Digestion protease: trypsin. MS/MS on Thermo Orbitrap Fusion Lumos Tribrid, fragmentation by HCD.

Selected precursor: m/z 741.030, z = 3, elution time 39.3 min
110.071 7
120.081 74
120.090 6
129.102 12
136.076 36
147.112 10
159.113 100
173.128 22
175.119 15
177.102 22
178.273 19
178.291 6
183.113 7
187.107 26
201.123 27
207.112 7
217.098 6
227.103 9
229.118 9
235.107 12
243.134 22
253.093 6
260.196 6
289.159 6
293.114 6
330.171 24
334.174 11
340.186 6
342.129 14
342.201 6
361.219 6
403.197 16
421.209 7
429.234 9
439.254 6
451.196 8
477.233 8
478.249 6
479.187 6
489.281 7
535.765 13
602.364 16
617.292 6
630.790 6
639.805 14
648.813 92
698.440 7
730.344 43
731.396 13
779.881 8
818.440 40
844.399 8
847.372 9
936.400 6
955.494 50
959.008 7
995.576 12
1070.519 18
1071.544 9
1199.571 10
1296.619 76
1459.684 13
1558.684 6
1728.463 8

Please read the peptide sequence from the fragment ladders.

Precursor m/z = 741.030, charge = 3+, neutral mass = 2220.068 Da.

y series, read from the C-terminus, starting from water plus a proton (19.018):
y1 175.119: +156.101 = R
y3 361.219: +186.100 = a gap consistent with S + V
y4 489.281: +128.062 = Q
y5 602.364: +113.083 = L/I
y6 731.396: +129.032 = E
y7 818.440: +87.044 = S
y8 955.494: +137.054 = H
y9 1070.519: +115.025 = D
y10 1199.571: +129.052 = E
y11 1296.619: +97.048 = P
y12 1459.684: +163.065 = Y
Remainder from the last y ion to MH+: 761.39 = a gap (residues unknown)

For the b series, read from the N-terminus and start from a proton (1.007):
b2 187.107: +186.100 = a gap consistent with S + V
b3 334.174: +147.067 = F
b4 421.209: +87.035 = S

Joining the ladders at b 421.209 and y 1459.684: 341.19 = a gap (residues unknown)

Together the steps give [186.100]FS[341.19]YPEDHSELQ[186.100]R, with each open stretch written as its mass. I and L are not distinguished.

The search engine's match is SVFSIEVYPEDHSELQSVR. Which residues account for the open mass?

186.100: SV, 186.100 by calculation
341.19: IEV, 341.195 by calculation
186.100: SV, 186.100 by calculation
The peptide's calculated mass is 2220.070 Da.

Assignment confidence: 0.99
Assignments:
| m/z | ion |
|---|---|
| 110.07 | imm(H) |
| 120.08 | imm(F) |
| 136.08 | imm(Y) |
| 159.11 | a(2) |
| 173.13 | int. SI-CO |
| 175.12 | y(1) |
| 183.11 | int. SI-H2O |
| 187.11 | b(2) |
| 201.12 | int. SI |
| 207.11 | int. FS-CO |
| 217.10 | int. FS-H2O |
| 227.10 | int. PE |
| 229.12 | int. EV |
| 235.11 | int. FS |
| 243.13 | int. IE |
| 253.09 | int. DH |
| 334.17 | b(3) |
| 342.13 | int. PED |
| 342.20 | int. IEV |
| 361.22 | y(3) |
| 403.20 | b(4)-H2O |
| 421.21 | b(4) |
| 429.23 | int. SIEV |
| 477.23 | int. FSIE |
| 478.25 | y(8)++ |
| 479.19 | int. PEDH |
| 489.28 | y(4) |
| 535.77 | y(9)++ |
| 602.36 | y(5) |
| 639.81 | y(11)-H2O++ |
| 648.81 | y(11)++ |
| 730.34 | y(12)++ |
| 731.40 | y(6) |
| 779.88 | y(13)++ |
| 818.44 | y(7) |
| 844.40 | y(14)++ |
| 955.49 | y(8) |
| 1070.52 | y(9) |
| 1199.57 | y(10) |
| 1296.62 | y(11) |
| 1459.68 | y(12) |